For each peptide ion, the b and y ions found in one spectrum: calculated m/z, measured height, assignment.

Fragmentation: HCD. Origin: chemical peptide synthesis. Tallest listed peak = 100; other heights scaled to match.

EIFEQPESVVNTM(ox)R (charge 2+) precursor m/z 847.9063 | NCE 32
175.12 Th / 4 = y1
243.13 Th / 42 = b2
322.15 Th / 2 = y2
390.20 Th / 16 = b3
423.20 Th / 5 = y3
519.24 Th / 12 = b4
524.76 Th / 12 = y9²⁺
537.24 Th / 15 = y4
588.79 Th / 1 = y10²⁺
636.31 Th / 18 = y5
647.30 Th / 3 = b5
726.84 Th / 1 = y12²⁺
735.38 Th / 5 = y6
744.36 Th / 1 = b6
822.41 Th / 12 = y7
873.40 Th / 1 = b7
951.46 Th / 5 = y8
960.43 Th / 1 = b8
1048.51 Th / 100 = y9
1059.50 Th / 1 = b9
1158.57 Th / 1 = b10
1176.57 Th / 11 = y10
1305.61 Th / 7 = y11
1452.68 Th / 3 = y12

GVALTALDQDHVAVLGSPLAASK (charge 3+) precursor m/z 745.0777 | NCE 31
147.11 Th / 17 = y1
157.10 Th / 37 = b2
228.13 Th / 91 = b3
234.14 Th / 25 = y2
305.18 Th / 22 = y3
341.22 Th / 13 = b4
376.22 Th / 10 = y4
442.27 Th / 10 = b5
507.30 Th / 8 = y11²⁺
513.30 Th / 8 = b6
586.36 Th / 16 = y6
646.34 Th / 8 = b13²⁺
673.39 Th / 15 = y7
730.41 Th / 38 = y8
746.91 Th / 10 = y15²⁺
804.42 Th / 22 = y16²⁺
843.49 Th / 36 = y9
860.97 Th / 28 = y17²⁺
896.48 Th / 71 = y18²⁺
942.56 Th / 11 = y10
947.01 Th / 100 = y19²⁺
1003.55 Th / 24 = y20²⁺
1013.60 Th / 24 = y11
1039.07 Th / 29 = y21²⁺

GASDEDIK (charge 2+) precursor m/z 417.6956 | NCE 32
129.07 Th / 55 = b2
147.11 Th / 80 = y1
216.10 Th / 5 = b3
260.20 Th / 87 = y2
375.22 Th / 15 = y3
504.27 Th / 37 = y4
619.29 Th / 32 = y5
706.33 Th / 100 = y6

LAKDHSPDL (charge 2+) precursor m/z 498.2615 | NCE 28
185.13 Th / 46 = b2
344.18 Th / 41 = y3
406.20 Th / 37 = y7²⁺
432.71 Th / 100 = b8²⁺
441.72 Th / 84 = y8²⁺
652.34 Th / 61 = b6
811.39 Th / 78 = y7
882.43 Th / 76 = y8

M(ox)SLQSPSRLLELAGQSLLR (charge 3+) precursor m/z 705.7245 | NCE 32
175.12 Th / 8 = y1
235.07 Th / 31 = b2
288.20 Th / 2 = y2
348.16 Th / 24 = b3
452.22 Th / 7 = b8²⁺
476.22 Th / 5 = b4
488.32 Th / 6 = y4
508.76 Th / 9 = b9²⁺
563.25 Th / 2 = b5
565.31 Th / 2 = b10²⁺
616.38 Th / 6 = y5
629.83 Th / 14 = b11²⁺
673.40 Th / 46 = y6
686.37 Th / 2 = b12²⁺
728.44 Th / 1 = y13²⁺
744.44 Th / 36 = y7
776.96 Th / 61 = y14²⁺
820.48 Th / 97 = y15²⁺
857.52 Th / 19 = y8
884.51 Th / 100 = y16²⁺
914.49 Th / 1 = b17²⁺
941.05 Th / 46 = y17²⁺
984.57 Th / 25 = y18²⁺
986.56 Th / 27 = y9
1016.52 Th / 5 = b9
1099.65 Th / 2 = y10
1129.60 Th / 2 = b10
1258.65 Th / 5 = b11

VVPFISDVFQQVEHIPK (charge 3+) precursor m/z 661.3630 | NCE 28
147.11 Th / 5 = y1
199.14 Th / 25 = b2
244.17 Th / 25 = y2
357.25 Th / 4 = y3
361.71 Th / 1 = y6²⁺
489.77 Th / 2 = y8²⁺
494.31 Th / 2 = y4
563.31 Th / 4 = y9²⁺
612.84 Th / 2 = y10²⁺
623.35 Th / 8 = y5
670.35 Th / 4 = y11²⁺
713.87 Th / 19 = y12²⁺
722.42 Th / 4 = y6
770.41 Th / 47 = y13²⁺
843.95 Th / 24 = y14²⁺
850.48 Th / 9 = y7
857.48 Th / 4 = b8
892.47 Th / 100 = y15²⁺
978.54 Th / 6 = y8
1125.61 Th / 6 = y9

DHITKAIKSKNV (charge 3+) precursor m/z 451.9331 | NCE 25
118.09 Th / 10 = y1
232.13 Th / 8 = y2
253.09 Th / 64 = b2
298.16 Th / 4 = b5²⁺
344.72 Th / 8 = y6²⁺
366.18 Th / 14 = b3
380.24 Th / 13 = y7²⁺
390.22 Th / 10 = b7²⁺
444.29 Th / 5 = y8²⁺
447.26 Th / 30 = y4
454.27 Th / 13 = b8²⁺
494.81 Th / 30 = y9²⁺
551.35 Th / 100 = y10²⁺
561.84 Th / 23 = b10²⁺
575.35 Th / 12 = y5
595.32 Th / 5 = b5
618.86 Th / 12 = b11²⁺
688.44 Th / 4 = y6
759.47 Th / 4 = y7
779.44 Th / 5 = b7